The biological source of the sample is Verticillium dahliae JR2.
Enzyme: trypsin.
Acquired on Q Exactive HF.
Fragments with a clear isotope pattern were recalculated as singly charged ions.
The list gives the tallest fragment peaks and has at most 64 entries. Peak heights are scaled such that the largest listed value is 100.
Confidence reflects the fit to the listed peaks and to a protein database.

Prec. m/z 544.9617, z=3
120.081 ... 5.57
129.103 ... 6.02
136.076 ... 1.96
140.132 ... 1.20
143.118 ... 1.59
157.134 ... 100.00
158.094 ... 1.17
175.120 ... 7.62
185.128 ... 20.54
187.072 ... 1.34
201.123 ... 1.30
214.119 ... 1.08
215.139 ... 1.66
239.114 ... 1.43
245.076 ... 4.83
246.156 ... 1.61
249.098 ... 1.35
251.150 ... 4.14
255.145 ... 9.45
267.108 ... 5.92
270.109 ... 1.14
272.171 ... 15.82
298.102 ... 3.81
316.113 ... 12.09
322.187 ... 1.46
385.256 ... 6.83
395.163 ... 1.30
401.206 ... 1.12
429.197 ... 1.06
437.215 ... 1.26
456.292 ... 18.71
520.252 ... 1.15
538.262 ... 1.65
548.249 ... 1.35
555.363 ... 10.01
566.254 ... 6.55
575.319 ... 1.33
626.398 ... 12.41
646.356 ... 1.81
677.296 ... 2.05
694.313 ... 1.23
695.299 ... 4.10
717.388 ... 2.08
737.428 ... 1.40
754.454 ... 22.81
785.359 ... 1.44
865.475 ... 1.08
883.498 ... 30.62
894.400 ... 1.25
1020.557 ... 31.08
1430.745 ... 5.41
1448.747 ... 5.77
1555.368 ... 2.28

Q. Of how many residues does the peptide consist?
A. A total of 15 residues.

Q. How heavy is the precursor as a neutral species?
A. Result 1631.863 Da; calc: (m/z − 1.00728) × 3.

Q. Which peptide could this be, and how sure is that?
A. AIEDALHEQAVALPR, secure

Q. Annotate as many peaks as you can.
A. 157.134 is a2; 1020.557 is y9; 883.498 is y8; 754.454 is y7; 185.128 is b2; 456.292 is y4; 272.171 is y2; 626.398 is y6; 316.113 is internal EDA; 555.363 is y5; 255.145 is y2-NH3; 175.120 is y1; 385.256 is y3; 267.108 is internal HE; 1448.747 is y13; 1430.745 is y13-H2O; 245.076 is internal ED; 251.150 is internal LH; 298.102 is internal EDA-H2O; 322.187 is internal ALH; 239.114 is internal HE-CO; 737.428 is y7-NH3; 249.098 is internal HE-H2O; 187.072 is internal DA; 437.215 is internal DALH; 158.094 is y1-NH3; 401.206 is a4; 429.197 is b4

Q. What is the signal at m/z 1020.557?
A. The m/z 1020.557 peak is y9, meaning the last 9 residues (HEQAVALPR), charge 1+.

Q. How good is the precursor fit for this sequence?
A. We calculate m/z 544.9616, so the error is +0.1 ppm.

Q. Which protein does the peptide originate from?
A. Histidine biosynthesis trifunctional protein (BJF96_g810, A0A2J8CGL9), residues 698 to 712.

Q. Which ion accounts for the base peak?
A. For m/z 157.134, the assignment is a2: the first 2 residues (AI), charge 1+, minus CO.